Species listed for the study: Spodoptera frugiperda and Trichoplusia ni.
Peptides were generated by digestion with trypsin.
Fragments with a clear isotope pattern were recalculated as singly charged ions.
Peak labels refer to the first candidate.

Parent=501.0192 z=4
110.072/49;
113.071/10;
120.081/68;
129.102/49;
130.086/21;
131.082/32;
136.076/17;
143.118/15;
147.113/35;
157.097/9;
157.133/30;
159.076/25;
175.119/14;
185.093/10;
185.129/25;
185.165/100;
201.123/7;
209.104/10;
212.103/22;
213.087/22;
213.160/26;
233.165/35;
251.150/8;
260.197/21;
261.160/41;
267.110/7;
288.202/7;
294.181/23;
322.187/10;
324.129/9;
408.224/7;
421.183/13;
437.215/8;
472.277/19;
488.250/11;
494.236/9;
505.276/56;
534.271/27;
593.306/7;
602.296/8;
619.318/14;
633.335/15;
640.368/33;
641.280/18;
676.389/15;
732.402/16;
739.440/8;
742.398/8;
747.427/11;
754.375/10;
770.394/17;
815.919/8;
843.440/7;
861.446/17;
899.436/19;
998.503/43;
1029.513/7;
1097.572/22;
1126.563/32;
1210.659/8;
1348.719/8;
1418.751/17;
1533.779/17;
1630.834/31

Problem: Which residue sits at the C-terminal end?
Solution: K, that is, lysine.

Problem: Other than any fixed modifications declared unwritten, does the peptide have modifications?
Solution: The answer is no.

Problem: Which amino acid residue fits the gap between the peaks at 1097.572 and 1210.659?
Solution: It works out to 113.087, which fits leucine or isoleucine (L/I) (residue mass 113.084).

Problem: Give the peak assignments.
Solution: 147.113 y(1), 294.181 y(2), 408.224 y(3), 505.276 y(4), 619.318 y(5), 732.402 y(6), 861.446 y(7), 998.503 y(8), 1097.572 y(9), 1210.659 y(10), 1418.751 y(12), 1533.779 y(13), 1630.834 y(14), 815.919 y(14)²⁺, 213.160 b(2), 129.102 y(1)-H2O, 130.086 y(1)-NH3, 488.250 y(4)-NH3, 602.296 y(5)-NH3, 843.440 y(7)-H2O, 185.165 a(2), 131.082 internal AS-CO, 157.097 internal SP-CO, 157.133 internal LA-CO, 159.076 internal AS, 185.093 internal SP, 185.129 internal LA, 209.104 internal AH, 212.103 internal NP, 213.087 internal PD, 251.150 internal HL, 267.110 internal HE, 322.187 internal AHL, 324.129 internal DAH, 421.183 internal PDAH, 437.215 internal DAHL, 494.236 internal HELN, 534.271 internal PDAHL, 633.335 internal PDAHLV, 110.072 Imm-H, 120.081 Imm-F

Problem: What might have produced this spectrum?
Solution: VLASPDAHLVHELNPNFK (almost certain)

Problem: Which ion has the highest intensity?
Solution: The signal at m/z 185.165 is annotated a(2): the first 2 residues (VL), charge 1+, minus CO.

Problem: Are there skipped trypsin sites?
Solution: No, none.

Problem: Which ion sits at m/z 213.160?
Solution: m/z 213.160 = b(2); the first 2 residues (VL), charge 1+.

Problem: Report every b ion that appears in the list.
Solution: b2.